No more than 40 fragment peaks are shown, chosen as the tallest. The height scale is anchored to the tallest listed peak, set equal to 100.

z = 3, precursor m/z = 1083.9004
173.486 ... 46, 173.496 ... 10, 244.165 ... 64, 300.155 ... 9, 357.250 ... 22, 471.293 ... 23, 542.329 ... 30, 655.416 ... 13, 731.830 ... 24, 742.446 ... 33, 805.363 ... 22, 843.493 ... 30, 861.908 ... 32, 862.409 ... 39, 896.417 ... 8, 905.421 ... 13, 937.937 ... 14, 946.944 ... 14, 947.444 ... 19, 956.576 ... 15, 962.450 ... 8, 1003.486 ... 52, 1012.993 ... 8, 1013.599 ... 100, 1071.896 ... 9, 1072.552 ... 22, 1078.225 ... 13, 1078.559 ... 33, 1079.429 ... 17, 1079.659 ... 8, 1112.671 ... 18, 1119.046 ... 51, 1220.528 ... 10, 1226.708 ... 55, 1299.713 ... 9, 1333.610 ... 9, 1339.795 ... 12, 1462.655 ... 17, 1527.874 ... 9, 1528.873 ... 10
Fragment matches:
244.165 → y2
300.155 → b2
357.250 → y3
471.293 → y4
542.329 → y5
655.416 → y6
742.446 → y7
843.493 → y8
956.576 → y9
962.450 → b8
1013.599 → y10
1078.225 → precursor-NH3+++
1078.559 → precursor-NH3+++ M+1
1112.671 → y11
1220.528 → b10
1226.708 → y12
1333.610 → b11
1339.795 → y13
1462.655 → b12
1527.874 → y15
1528.873 → y15 M+1
Putative peptide: LE(+57.02)GLTDEFEELEFLSTINVGLTSIANLPK
Confidence: very weak
Could also be: LEGLTDE(+57.02)FEELEFLSTINVGLTSIANLPK - very weak; LEGLTD(+57.02)EFEELEFLSTINVGLTSIANLPK - very weak; LEGLTDEFE(+57.02)ELEFLSTINVGLTSIANLPK - very weak
These differ only in where the modification sits.
Observed mass: 3248.679 Da

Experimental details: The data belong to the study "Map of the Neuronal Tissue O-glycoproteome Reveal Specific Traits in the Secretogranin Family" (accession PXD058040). The sample was prepared from Homo sapiens. Recorded for this sample: strain: SH-SY5Y; material: conditioned culture medium (secretome); genotype: wild type; medium: serum-free RPMI. Protease for the digest: trypsin. For these measurements the instrument was Orbitrap Fusion and fragmentation was done by HCD.